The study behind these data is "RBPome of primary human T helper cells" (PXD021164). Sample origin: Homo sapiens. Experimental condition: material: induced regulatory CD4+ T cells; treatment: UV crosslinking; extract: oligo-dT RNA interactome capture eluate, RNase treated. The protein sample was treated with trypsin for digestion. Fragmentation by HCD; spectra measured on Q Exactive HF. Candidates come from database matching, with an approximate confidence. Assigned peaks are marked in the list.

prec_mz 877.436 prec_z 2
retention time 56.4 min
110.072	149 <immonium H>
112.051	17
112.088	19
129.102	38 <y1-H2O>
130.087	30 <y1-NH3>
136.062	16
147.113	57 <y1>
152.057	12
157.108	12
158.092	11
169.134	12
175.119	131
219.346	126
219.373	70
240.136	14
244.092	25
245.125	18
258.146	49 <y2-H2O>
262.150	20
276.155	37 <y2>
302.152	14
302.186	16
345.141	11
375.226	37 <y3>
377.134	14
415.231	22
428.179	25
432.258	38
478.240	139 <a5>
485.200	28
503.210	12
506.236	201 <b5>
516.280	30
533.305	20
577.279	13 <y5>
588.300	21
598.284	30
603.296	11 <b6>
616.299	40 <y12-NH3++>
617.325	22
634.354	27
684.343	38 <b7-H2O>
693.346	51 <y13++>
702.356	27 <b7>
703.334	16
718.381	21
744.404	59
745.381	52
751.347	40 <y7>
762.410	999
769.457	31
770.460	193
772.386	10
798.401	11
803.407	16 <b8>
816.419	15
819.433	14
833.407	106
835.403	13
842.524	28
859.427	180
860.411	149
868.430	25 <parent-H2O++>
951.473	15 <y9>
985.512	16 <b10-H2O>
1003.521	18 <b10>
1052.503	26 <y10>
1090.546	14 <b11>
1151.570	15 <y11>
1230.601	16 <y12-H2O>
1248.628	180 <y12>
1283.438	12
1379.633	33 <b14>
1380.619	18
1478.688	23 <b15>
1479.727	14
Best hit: [Gln->pyro-Glu]-QGTVHPVTTVSSSDVEK, probability 99%
PTMs: cyclisation to pyroglutamate on the N-terminus
Molecular formula: C74H120N20O29
Cleavages seen: 11 of 16
From protein: Protein mono-ADP-ribosyltransferase PARP12 (PARP12, Q9H0J9)
Organism: Homo sapiens